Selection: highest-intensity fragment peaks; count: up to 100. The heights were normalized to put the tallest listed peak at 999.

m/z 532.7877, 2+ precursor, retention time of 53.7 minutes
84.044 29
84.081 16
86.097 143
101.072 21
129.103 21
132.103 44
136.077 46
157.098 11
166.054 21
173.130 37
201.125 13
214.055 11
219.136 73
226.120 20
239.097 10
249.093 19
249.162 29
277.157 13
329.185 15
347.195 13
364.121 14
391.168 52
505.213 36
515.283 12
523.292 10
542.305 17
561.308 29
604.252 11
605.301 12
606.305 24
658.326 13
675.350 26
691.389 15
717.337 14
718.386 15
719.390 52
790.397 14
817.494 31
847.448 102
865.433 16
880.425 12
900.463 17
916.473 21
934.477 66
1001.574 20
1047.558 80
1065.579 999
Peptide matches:
  TM(ox)DKLIQSI [99%]
PTMs: oxidation on M2; Elemental formula: C45H81N11O16S; Calculated monoisotopic mass: 1063.5583 Da; Mass error: +2.3 ppm; Source protein: Paired amphipathic helix protein Sin3a (SIN3A, Q96ST3); Position in protein: 996-1004; Measured neutral mass: 1063.561 Da; Residues whose order the peaks leave open: T1-M2, K4-L5
Labelled peaks:
| m/z | ion |
|---|---|
| 132.103 | y1 |
| 219.136 | y2 |
| 347.195 | y3 |
| 249.093 | b2 |
| 364.121 | b3 |
| 605.301 | b5 |
| 718.386 | b6 |
| 201.125 | y2-H2O |
| 329.185 | y3-H2O |
| 84.044 | Q-NH3 immonium |
| 84.081 | K-NH3 immonium |
| 86.097 | L/I immonium |
| 101.072 | Q immonium |
Probable co-eluting peptide: YLGNINPQM(ox) (2+, m/z 533.26): y1 166.054, b2 277.157, y3 391.168, y4 505.213, b5 561.308, b6 675.350, b8 900.463

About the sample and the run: Taxon: Homo sapiens. Sample details: run type: fraction series; strain: SK-N-MC expressing HLA-A*02:01; material: cells; health: Ewing sarcoma; treatment: untreated; extract: HLA class I peptides (bb7.2 immunoprecipitation); fraction: 4. No protease step here; the peptides were measured undigested. Spectra were acquired on Orbitrap Fusion.